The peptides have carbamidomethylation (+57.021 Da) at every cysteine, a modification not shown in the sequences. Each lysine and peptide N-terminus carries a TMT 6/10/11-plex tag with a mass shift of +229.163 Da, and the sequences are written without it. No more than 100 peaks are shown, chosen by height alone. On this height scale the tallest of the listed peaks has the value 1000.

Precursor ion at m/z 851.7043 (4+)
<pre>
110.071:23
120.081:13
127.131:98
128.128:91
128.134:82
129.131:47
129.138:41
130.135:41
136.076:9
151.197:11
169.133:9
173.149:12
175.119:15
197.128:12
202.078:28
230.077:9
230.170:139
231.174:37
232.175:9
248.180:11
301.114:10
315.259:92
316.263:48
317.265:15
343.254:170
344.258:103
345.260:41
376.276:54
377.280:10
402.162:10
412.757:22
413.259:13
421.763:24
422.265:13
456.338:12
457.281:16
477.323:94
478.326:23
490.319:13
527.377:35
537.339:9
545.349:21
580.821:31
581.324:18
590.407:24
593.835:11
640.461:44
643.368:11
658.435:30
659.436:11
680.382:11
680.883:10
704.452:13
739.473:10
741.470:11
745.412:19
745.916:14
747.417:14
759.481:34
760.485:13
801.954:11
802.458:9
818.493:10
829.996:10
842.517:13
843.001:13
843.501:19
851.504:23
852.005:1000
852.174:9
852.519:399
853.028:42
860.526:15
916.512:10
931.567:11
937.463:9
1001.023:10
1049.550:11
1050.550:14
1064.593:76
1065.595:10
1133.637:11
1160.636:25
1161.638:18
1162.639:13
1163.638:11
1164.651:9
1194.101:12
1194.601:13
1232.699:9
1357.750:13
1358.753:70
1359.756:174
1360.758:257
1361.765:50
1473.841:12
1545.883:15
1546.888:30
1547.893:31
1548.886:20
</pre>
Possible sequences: no peptide assigned

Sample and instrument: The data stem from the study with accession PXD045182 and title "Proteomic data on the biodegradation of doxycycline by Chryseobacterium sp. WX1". The sample was obtained from Chryseobacterium sp. P567. The sample: strain: WX1; material: cells; time: 24 h; medium: doxycycline degradation medium. Protein cleavage by trypsin. Fragmentation was carried out by HCD, with Orbitrap Exploris 480 as the instrument.